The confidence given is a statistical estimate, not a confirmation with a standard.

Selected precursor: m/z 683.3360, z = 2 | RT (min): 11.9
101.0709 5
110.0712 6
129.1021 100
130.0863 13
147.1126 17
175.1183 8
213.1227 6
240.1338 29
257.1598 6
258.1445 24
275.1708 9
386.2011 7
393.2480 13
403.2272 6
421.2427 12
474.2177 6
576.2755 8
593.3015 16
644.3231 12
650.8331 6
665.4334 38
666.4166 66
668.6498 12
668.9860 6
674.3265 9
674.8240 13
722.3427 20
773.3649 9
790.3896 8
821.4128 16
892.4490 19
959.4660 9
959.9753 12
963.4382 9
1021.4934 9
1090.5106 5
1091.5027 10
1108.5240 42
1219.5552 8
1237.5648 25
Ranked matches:
  KESEAVEW[+3.9949]QQK, probability 90%
Modified residues: oxidation to kynurenine on W8
Chemical formula: C58H92N16O22
Theoretical neutral mass: 1364.6572 Da
Mass error: +0.2 ppm
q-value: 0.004
From protein: Moesin (MSN, P26038)
Location: 438-448
Species: Homo sapiens
Assignments:
101.07: Q immonium
129.10: y1-18
130.09: y1-17
147.11: y1
240.13: b2-18
257.16: y2-18
258.14: b2
275.17: y2
386.20: y3-17
403.23: y3
474.22: b4
576.28: y4-17
593.30: y4
644.32: b6
674.33: prec-18(2+)
674.82: prec-17(2+)
722.34: y5
773.36: b7
821.41: y6
892.45: y7
963.44: b8
1021.49: y8
1090.51: y9-18
1091.50: b9
1108.52: y9
1219.56: b10
1237.56: y10

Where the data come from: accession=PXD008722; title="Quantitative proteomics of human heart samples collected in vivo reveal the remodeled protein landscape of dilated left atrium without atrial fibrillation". Sample organism: Homo sapiens. Sample details: material: right atrium biopsy; clinical group: mitral valve regurgitation; fraction: 9. The digest was prepared with trypsin. Mass spectrometer Q Exactive, fragmentation HCD.